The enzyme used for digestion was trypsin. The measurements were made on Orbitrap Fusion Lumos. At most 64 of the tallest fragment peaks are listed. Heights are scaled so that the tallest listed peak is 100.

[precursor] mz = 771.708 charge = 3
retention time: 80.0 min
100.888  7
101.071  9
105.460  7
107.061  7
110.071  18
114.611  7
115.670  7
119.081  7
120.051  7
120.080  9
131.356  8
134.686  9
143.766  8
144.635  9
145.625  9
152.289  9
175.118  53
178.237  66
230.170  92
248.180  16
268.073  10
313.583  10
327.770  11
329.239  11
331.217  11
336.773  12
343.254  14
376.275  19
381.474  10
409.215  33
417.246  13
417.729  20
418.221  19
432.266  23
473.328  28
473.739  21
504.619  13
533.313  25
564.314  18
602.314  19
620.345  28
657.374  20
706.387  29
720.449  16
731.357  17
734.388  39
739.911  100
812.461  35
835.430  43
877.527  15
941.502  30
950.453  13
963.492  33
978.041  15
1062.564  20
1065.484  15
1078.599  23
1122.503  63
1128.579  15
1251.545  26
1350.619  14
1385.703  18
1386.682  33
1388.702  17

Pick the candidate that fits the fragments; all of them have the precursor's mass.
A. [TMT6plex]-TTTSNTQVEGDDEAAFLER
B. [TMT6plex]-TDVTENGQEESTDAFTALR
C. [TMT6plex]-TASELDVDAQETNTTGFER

Candidate A, [TMT6plex]-TTTSNTQVEGDDEAAFLER.

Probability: 0.99
Fragment annotation: y1 at 175.118 | y3 at 417.246 | y4 at 564.314 | y6 at 706.387 | y7^2+ at 418.221 | y8 at 950.453 | y9 at 1065.484 | y10 at 1122.503 | y11 at 1251.545 | y12 at 1350.619 | b1 at 331.217 | b2 at 432.266 | b3 at 533.313 | b4 at 620.345 | b5 at 734.388 | b6 at 835.430 | b7 at 963.492 | b8 at 1062.564 | y7-H2O^2+ at 409.215 | imm Q at 101.071 | imm F at 120.080 | cleaved tag at 230.170